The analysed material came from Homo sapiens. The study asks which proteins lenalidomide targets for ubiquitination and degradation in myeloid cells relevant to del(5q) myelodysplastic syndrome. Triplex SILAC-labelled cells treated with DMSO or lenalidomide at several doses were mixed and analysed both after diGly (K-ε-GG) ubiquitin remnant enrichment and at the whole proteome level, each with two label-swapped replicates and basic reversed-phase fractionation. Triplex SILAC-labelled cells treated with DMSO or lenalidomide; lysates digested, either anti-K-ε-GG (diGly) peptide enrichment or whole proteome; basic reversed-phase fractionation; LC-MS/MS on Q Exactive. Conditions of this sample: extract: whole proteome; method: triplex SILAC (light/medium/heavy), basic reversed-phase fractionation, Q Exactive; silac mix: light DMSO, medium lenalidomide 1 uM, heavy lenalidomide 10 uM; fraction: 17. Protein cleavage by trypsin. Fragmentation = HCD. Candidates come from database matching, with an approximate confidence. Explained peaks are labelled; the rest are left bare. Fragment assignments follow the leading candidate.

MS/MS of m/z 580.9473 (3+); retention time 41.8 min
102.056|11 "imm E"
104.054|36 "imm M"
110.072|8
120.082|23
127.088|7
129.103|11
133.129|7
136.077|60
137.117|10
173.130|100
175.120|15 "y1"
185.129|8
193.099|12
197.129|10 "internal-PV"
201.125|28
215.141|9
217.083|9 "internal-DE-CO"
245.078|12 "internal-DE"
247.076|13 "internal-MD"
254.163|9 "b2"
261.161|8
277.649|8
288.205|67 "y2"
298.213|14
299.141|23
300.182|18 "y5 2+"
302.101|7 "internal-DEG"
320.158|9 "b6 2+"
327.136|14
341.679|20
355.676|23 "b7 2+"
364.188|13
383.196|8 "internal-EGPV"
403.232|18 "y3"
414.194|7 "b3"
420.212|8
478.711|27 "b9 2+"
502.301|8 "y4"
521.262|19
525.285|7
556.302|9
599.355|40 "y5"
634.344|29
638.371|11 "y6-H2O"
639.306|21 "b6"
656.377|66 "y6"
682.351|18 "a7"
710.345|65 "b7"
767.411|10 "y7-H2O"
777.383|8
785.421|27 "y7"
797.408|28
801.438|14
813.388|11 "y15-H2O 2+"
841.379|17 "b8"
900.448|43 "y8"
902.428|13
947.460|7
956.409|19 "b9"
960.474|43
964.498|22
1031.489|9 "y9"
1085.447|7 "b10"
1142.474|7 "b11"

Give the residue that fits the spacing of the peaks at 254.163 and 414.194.
Gap: 160.031 | Match: cysteine (C) with carbamidomethylation | Residue mass: 160.031

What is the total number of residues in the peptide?
The peptide is 16 residues long.

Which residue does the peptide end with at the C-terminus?
Arginine [R].

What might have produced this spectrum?
PRC(cam)PAGAMDEGPVDLR
Confidence: secure, 99%

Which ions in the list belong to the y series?
y1, y2, y3, y4, y5, y6, y7, y8 and y9.

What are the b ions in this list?
b2, b3, b6, b7, b8, b9, b10 and b11.

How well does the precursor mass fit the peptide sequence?
Computed m/z 580.9434, giving +6.7 ppm error.

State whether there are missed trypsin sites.
Cleavage did not occur after R2; the total is 1.